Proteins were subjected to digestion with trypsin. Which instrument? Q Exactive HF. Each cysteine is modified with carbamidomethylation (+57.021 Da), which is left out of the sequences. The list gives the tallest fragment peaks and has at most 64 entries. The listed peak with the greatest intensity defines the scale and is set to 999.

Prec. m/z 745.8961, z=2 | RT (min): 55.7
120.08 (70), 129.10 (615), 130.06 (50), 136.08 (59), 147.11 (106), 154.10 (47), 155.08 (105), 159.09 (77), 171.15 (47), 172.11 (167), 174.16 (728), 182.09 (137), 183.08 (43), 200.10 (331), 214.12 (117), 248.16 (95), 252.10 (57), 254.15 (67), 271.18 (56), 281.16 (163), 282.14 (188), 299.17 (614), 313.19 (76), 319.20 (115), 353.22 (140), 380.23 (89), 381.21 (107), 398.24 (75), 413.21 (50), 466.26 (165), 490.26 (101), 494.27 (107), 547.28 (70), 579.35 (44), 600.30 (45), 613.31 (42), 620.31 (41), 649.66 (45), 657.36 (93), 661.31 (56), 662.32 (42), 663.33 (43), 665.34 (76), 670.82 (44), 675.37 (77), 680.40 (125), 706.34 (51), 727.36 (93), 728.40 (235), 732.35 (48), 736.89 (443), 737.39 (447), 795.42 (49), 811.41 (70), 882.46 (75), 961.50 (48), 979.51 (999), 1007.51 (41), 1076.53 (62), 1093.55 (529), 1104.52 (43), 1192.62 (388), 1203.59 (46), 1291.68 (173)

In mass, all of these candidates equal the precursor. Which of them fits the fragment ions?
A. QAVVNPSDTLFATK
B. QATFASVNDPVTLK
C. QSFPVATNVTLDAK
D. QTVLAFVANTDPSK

A

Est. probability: 0.99
Annotated peaks: 979.51 (y9+) | 129.10 (y1-H2O+) | 299.17 (b3+) | 1093.55 (y10+) | 737.39 (p-H2O++ isotope) | 736.89 (p-H2O++) | 1192.62 (y11+) | 200.10 (b2+) | 282.14 (b3-NH3+) | 1291.68 (y12+) | 172.11 (a2+) | 466.26 (y4+) | 281.16 (b3-H2O+) | 182.09 (b2-H2O+) | 680.40 (y6+) | 214.12 (int. VN) | 319.20 (y3+) | 494.27 (b5-H2O+) | 381.21 (b4-NH3+) | 147.11 (y1+) | 490.26 (y9++) | 248.16 (y2+) | 380.23 (b4-H2O+) | 313.19 (int. VVN) | 398.24 (b4+) | 882.46 (y8+) | 120.08 (immonium F) | 547.28 (y10++) | 1076.53 (y10-NH3+) | 271.18 (a3+) | 795.42 (y7+) | 961.50 (y9-H2O+) | 579.35 (y5+) | 183.08 (b2-NH3+) | 1007.51 (b10-H2O+)